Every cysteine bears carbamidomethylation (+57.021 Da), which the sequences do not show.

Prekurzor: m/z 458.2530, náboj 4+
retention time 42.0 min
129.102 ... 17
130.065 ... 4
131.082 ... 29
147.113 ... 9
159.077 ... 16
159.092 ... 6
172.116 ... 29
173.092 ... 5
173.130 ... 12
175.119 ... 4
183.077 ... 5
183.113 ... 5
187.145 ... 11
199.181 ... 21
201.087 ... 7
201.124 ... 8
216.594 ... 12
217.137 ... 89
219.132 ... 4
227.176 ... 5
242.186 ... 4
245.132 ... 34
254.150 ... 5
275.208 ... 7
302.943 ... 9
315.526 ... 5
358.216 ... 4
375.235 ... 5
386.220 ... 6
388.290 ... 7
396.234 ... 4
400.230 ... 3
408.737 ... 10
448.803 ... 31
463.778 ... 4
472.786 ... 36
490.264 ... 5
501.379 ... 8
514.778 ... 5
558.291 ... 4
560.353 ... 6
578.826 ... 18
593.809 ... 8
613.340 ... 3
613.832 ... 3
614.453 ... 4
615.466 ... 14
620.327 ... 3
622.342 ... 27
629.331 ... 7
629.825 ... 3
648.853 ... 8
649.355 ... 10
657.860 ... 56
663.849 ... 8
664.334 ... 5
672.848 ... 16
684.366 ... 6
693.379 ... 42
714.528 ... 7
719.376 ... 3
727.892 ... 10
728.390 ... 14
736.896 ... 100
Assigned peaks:
147.113 → y(1)
275.208 → y(2)
560.353 → y(4)
472.786 → y(7)²⁺
315.526 → y(7)³⁺
578.826 → y(9)²⁺
386.220 → y(9)³⁺
622.342 → y(10)²⁺
657.860 → y(11)²⁺
693.379 → y(12)²⁺
736.896 → y(13)²⁺
245.132 → b(2)
358.216 → b(3)
129.102 → y(1)-H2O
463.778 → y(7)-H2O²⁺
613.340 → y(10)-H2O²⁺
613.832 → y(10)-NH3²⁺
648.853 → y(11)-H2O²⁺
727.892 → y(13)-H2O²⁺
217.137 → a(2)
131.082 → internal-SA-CO
159.077 → internal-SA
173.130 → internal-IS-CO
183.113 → internal-IS-H2O
199.181 → internal-LI-CO
201.124 → internal-IS
227.176 → internal-LI
649.355 → y(11)-H2O²⁺ 13C
728.390 → y(13)-H2O²⁺ 13C
Best candidate: MLISAASPDIRDREKK 99%
PTMs: none
Elemental formula: C77H136N24O25S
Cleavages seen: 10 of 15
Source protein: Transcription factor E2F7 (E2F7, Q96AV8)
Position in protein: 89-104
Measured neutral mass: 1828.983 Da
Stretches of unproven order: M1-L2, P8-D9, I10-D12, R13-E14

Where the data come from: Derived from Homo sapiens. The sample: strain: HEK293; material: cells; extract: FLAG immunoprecipitation. Enzyme used for proteolysis: trypsin. MS2 spectra: HCD, acquired on Q Exactive HF.